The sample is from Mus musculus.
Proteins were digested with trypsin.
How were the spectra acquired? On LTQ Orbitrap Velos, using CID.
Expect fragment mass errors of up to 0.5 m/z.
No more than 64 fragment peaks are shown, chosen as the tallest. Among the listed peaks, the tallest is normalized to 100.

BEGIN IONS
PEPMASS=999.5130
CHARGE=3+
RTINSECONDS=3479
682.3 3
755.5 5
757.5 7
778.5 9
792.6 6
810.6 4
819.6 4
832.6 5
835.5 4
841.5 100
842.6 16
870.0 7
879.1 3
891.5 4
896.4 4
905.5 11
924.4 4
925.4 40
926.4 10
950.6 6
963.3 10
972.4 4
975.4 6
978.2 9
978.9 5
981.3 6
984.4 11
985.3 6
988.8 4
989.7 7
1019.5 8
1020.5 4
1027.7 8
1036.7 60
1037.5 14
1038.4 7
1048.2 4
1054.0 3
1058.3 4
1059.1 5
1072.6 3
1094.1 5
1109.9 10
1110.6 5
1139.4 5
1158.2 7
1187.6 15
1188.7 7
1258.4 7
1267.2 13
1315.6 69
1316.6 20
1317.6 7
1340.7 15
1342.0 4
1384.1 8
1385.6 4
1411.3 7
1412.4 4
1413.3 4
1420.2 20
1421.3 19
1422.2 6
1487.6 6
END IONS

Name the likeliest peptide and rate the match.
[TMT6plex]-SFSMQDLTTIRGDGAPAPSGPPPPGTGR (almost certain, 99%)

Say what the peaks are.
778.5 (y8); 835.5 (y9); 1019.5 (y11); 1187.6 (y13); 1315.6 (y15); 1487.6 (y17); 879.1 (y19²⁺); 1036.7 (y22²⁺); 1094.1 (y23²⁺); 1158.2 (y24²⁺); 1267.2 (y26²⁺); 1340.7 (y27²⁺); 682.3 (b4); 925.4 (b6); 841.5 (b13²⁺); 1109.9 (b20²⁺); 905.5 (b15²⁺ or y10-NH3); 926.4 (b6 isotope); 1188.7 (y13 isotope); 1316.6 (y15 isotope)

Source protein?
Receptor expression-enhancing protein 1 (Reep1, Q8BGH4), residues 150 to 177.

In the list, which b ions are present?
b4, b6, b13 and b20.